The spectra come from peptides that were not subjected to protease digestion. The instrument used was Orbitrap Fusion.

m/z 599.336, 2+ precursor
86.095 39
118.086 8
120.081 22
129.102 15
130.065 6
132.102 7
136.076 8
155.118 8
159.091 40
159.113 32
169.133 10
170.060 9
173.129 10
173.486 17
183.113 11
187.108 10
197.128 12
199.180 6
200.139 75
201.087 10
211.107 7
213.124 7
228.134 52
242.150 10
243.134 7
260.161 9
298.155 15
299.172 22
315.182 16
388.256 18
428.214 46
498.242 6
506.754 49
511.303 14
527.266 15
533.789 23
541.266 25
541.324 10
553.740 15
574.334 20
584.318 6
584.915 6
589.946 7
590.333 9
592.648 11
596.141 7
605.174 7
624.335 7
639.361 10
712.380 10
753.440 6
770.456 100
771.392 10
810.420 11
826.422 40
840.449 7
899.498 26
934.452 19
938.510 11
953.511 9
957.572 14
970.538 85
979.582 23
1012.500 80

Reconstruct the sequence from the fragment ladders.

Converting the precursor at m/z 599.336 (2+) to neutral mass gives 1196.657 Da.

y ladder as read from the C-terminus, with water plus a proton (19.018) as the base:
y1 132.102: +113.084 = L/I
y2 260.161: +128.059 = Q
y3 388.256: +128.095 = K
y4 574.334: +186.078 = W
y6 770.456: +196.122 = a gap consistent with P + V
y7 899.498: +129.042 = E
y8 970.538: +71.040 = A
Gap from the last y ion to MH+: 227.13 = a gap consistent with A + R, or L/I + N, or Q + V

Take a proton (1.007) as the start and read the b series from the N-terminus:
b2 228.134: +227.127 = a gap consistent with A + R, or L/I + N, or Q + V
b3 299.172: +71.038 = A
b4 428.214: +129.042 = E
b6 624.335: +196.121 = a gap consistent with P + V
b7 810.420: +186.085 = W
b8 938.510: +128.090 = K
Step from the final b ion to the whole peptide (MH+ - H2O): 241.14 = a gap consistent with L/I + Q

Reading, N- to C-terminus: (227.127 Da)AE(196.121 Da)WKQL (unresolved stretches are given as masses). Mass does not tell L from I, so L stands for either.

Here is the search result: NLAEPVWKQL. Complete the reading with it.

The gap of 227.127 is NL, calculated 227.127.
The gap of 196.121 is PV, calculated 196.121.
The peptide's calculated mass is 1196.655 Da.

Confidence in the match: confident, 99%
What each peak is:
| m/z | ion |
|---|---|
| 86.095 | immonium L/I |
| 132.102 | y1 |
| 159.091 | immonium W |
| 169.133 | int PV-CO |
| 197.128 | int PV |
| 200.139 | a2 |
| 201.087 | int AE |
| 211.107 | b2-NH3 |
| 228.134 | b2 |
| 242.150 | y2-H2O |
| 243.134 | y2-NH3 |
| 260.161 | y2 |
| 299.172 | b3 |
| 315.182 | int WK |
| 388.256 | y3 |
| 428.214 | b4 |
| 511.303 | int PVWK |
| 533.789 | b9^2 |
| 574.334 | y4 |
| 590.333 | prec-H2O^2 |
| 624.335 | b6 |
| 639.361 | int PVWKQ |
| 770.456 | y6 |
| 810.420 | b7 |
| 899.498 | y7 |
| 938.510 | b8 |
| 953.511 | y8-NH3 |
| 970.538 | y8 |
Probably mixed in: SVWNQRYFV [z=2] - y1 118.086, b2 187.108, y4 584.318, y5 712.380, b6 771.392, y6 826.422, b7 934.452, y7 1012.500